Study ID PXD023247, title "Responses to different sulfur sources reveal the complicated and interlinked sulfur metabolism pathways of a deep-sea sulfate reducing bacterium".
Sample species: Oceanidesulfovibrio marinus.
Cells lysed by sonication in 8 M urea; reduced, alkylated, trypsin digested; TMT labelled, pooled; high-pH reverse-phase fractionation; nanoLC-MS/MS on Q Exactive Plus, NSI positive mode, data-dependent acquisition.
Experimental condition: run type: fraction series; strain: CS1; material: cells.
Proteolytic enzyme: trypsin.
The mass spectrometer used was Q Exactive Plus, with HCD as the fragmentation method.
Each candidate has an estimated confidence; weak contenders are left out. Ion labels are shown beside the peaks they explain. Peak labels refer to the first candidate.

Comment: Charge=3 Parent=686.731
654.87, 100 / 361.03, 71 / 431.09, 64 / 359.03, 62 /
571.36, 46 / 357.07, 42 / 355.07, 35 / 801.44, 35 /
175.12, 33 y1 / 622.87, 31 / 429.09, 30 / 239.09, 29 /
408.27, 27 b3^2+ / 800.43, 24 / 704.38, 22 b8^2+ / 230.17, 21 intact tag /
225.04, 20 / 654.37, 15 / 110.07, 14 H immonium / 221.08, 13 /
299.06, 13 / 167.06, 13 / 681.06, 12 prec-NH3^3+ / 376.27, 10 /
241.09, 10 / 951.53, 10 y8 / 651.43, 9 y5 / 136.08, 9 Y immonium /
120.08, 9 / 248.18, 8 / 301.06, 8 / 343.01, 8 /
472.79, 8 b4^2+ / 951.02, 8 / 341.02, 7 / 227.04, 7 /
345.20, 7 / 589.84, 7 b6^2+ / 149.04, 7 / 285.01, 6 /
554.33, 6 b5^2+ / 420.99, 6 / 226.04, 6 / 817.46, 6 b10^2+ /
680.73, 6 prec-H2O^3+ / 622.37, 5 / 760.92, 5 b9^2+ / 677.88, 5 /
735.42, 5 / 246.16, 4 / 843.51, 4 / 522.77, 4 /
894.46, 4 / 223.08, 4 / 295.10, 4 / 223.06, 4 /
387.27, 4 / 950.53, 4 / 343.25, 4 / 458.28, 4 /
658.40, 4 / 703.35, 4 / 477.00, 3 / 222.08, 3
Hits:
1. [+229.1629]-K[+229.1629]LDEYANDIIIHR - 0.99
Monoisotopic mass: 2057.1675 Da | Share of listed intensity explained: 19% | Backbone bonds with an ion: 8 of 12 | Protein: Fructose-1,6-bisphosphatase class 1 (fbp, A0A6P1ZK35) | Order taken from the database: K1-D3, N7-D8, I11-H12